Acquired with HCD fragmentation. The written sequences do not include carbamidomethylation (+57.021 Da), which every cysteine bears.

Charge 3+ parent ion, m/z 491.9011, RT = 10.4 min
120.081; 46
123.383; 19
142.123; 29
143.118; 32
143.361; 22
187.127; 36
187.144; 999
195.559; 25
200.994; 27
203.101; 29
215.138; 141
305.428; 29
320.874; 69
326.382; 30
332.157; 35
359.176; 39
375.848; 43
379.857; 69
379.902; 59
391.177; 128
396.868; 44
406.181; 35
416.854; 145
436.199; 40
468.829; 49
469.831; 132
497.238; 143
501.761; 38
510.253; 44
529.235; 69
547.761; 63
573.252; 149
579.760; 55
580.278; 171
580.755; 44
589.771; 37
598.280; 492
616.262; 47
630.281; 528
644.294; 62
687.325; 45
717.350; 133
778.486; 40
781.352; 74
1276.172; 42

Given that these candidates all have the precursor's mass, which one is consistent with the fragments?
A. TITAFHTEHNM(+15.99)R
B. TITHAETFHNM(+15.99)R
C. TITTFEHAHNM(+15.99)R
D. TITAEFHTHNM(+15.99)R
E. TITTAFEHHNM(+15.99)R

Choose C, TITTFEHAHNM(+15.99)R. Matched ions (b and y): 5 for A, 5 for B, 9 for C, 6 for D and 6 for E.

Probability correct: 99%
Fragment matches: y3 436.199, y4 573.252, y5 644.294, y6 781.352, y6²⁺ 391.177, y8²⁺ 529.235, y9²⁺ 579.760, y10²⁺ 630.281, b2 215.138, y6-CH4SO 717.350, y8-CH4SO²⁺ 497.238, y9-CH4SO²⁺ 547.761, y10-CH4SO²⁺ 598.280, a2 187.144, int. TT 203.101, immonium F 120.081